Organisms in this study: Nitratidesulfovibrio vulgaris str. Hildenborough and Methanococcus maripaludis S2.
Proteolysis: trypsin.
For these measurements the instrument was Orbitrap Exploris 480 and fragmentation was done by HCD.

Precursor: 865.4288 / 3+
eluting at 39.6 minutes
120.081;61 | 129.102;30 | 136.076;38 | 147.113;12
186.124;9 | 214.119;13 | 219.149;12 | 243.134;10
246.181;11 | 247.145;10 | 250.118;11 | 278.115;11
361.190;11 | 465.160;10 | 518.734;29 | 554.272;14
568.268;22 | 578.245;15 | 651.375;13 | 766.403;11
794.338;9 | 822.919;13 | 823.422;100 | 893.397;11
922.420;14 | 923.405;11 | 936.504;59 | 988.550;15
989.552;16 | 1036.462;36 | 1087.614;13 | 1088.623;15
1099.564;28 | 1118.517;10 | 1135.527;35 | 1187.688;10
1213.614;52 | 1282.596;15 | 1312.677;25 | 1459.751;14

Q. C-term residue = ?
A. K (lysine).

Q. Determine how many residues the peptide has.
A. The peptide has 22 residues.

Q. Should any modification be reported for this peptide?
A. The answer is no.

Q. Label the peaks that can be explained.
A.
- y1, 147.113
- y2, 246.181
- y5, 651.375
- y6, 766.403
- y7, 823.422
- y8, 936.504
- y9, 1099.564
- y10, 1213.614
- y11, 1312.677
- y12, 1459.751
- b2, 243.134
- b8, 922.420
- b9, 1036.462
- b9(2+), 518.734
- b10, 1135.527
- b10(2+), 568.268
- b11, 1282.596
- b19(2+), 1118.517
- y1-H2O, 129.102
- NV-CO internal, 186.124
- NV internal, 214.119
- VF-CO internal, 219.149
- VF internal, 247.145
- YN-CO internal, 250.118
- YN internal, 278.115
- NVF internal, 361.190
- GDEY internal, 465.160
- F immonium, 120.081
- Y immonium, 136.076

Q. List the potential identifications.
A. IEKTDDGYNVFVNYLGDEYIVK
ID confidence: 99%

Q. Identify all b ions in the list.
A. b2, b8, b9, b10, b11 and b19.

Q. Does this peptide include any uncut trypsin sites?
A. Missed cleavage count: 1; located after K3.

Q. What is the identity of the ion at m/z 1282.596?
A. Peak m/z 1282.596 -> b11: the first 11 residues (IEKTDDGYNVF), charge 1+.

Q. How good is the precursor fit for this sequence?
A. Error +2.2 ppm vs. calculated m/z 865.4269.